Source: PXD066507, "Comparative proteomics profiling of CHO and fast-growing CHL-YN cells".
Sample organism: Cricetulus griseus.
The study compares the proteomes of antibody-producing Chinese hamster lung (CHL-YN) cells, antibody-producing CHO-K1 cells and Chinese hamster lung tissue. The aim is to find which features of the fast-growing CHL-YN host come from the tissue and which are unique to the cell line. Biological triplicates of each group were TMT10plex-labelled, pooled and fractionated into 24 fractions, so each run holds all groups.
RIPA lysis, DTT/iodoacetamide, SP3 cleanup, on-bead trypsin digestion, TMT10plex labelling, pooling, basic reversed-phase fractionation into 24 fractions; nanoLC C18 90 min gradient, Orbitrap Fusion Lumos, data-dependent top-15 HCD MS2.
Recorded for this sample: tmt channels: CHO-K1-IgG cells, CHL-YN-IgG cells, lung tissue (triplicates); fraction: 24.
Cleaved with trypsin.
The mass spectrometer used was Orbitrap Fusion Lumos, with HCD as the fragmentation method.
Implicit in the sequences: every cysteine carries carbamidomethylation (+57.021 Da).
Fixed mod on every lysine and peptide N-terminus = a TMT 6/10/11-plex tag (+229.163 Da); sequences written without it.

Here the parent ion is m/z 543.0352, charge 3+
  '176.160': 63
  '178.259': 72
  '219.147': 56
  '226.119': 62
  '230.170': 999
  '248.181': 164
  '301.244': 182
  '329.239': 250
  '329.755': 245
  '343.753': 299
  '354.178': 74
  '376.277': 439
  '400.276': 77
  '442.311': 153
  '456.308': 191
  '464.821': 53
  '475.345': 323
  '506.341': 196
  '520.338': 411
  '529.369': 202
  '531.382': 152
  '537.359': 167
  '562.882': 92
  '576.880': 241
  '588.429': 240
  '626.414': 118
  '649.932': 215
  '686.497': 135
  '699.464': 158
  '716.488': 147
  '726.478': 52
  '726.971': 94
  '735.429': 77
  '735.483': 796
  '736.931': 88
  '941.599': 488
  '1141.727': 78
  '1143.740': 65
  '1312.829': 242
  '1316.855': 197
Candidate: VKPQQLVK (confident, 99%)
Modifications: only the fixed ones; Molecular formula: C67[13C]12H138N15[15N]3O17; Calculated monoisotopic mass: 1626.0801 Da; Matched intensity: 62%; Bonds covered: 6 of 7; Measured neutral mass: 1626.084 Da
Assigned peaks:
  376.277 y1
  475.345 y2
  588.429 y3
  716.488 y4
  941.599 y6
  649.932 y7 2+
  329.239 b1
  686.497 b2
  343.753 b2 2+
  456.308 b4 2+
  520.338 b5 2+
  576.880 b6 2+
  626.414 b7 2+
  699.464 y4-NH3
  301.244 a1
  537.359 precursor-NH3 3+
  226.119 internal PQ
  354.178 internal PQQ
  230.170 cleaved tag